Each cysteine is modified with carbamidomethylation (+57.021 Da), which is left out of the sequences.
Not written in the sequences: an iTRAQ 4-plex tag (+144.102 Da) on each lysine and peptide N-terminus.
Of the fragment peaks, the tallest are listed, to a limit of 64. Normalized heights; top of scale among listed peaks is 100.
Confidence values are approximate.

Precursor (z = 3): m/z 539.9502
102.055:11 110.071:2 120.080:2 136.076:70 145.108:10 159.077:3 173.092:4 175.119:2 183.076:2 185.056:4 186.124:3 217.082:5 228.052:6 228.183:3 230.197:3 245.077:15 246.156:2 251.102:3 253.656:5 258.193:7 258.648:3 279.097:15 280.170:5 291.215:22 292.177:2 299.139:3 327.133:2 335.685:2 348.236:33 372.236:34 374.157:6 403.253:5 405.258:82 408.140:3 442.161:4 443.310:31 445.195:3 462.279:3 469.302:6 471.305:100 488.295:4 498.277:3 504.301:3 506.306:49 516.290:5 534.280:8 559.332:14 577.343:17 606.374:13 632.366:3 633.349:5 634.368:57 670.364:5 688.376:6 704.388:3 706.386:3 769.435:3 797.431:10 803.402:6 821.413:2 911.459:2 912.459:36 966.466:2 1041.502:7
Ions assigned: [(291.215, "y1 +K"), (348.236, "y2 +G"), (405.258, "y3 +G"), (506.306, "y4 +T"), (253.656, "y4²⁺"), (577.343, "y5 +A"), (706.386, "y6 +E"), (821.413, "y7 +N(+0.98)"), (258.193, "b1 +I"), (372.236, "b2 +N"), (471.305, "b3 +V"), (634.368, "b4 +Y"), (797.431, "b5 +Y"), (912.459, "b6 +N(+0.98)"), (1041.502, "b7 +E"), (488.295, "y4-H2O"), (559.332, "y5-H2O"), (280.170, "y5-H2O²⁺"), (688.376, "y6-H2O"), (803.402, "y7-H2O"), (966.466, "y8-H2O"), (230.197, "a1"), (443.310, "a3"), (606.374, "a4"), (769.435, "a5"), (534.280, "p-NH3³⁺"), (159.077, "int(TG)"), (173.092, "int(AT)"), (217.082, "int(N(+0.98)E-CO)"), (245.077, "int(N(+0.98)E)"), (251.102, "int(YN(+0.98)-CO)"), (279.097, "int(YN(+0.98))"), (299.139, "int(YY-CO)"), (327.133, "int(YY)"), (408.140, "int(YN(+0.98)E)"), (442.161, "int(YYN(+0.98))"), (102.055, "immonium E"), (136.076, "immonium Y"), (145.108, "tag ion")]
Putative IDs: {"INVYYN(+0.98)EATGGK": "99%"}
PTMs: deamidation on N6
Formula: C67[13C]6H112N16[15N]2O23
Calculated mass: 1616.8290 Da
Mass error: -0.1 ppm
Share of listed intensity explained: 89%
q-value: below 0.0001
Organism: Mus musculus
Precursor neutral mass: 1616.829 Da
Residues whose order the peaks leave open: none

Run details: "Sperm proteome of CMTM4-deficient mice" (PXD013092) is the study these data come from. Sample: Mus musculus. The sample: material: sperm; itraq mix: Cmtm4 knockout and wild type. Digestion protease: trypsin. Run on Q Exactive.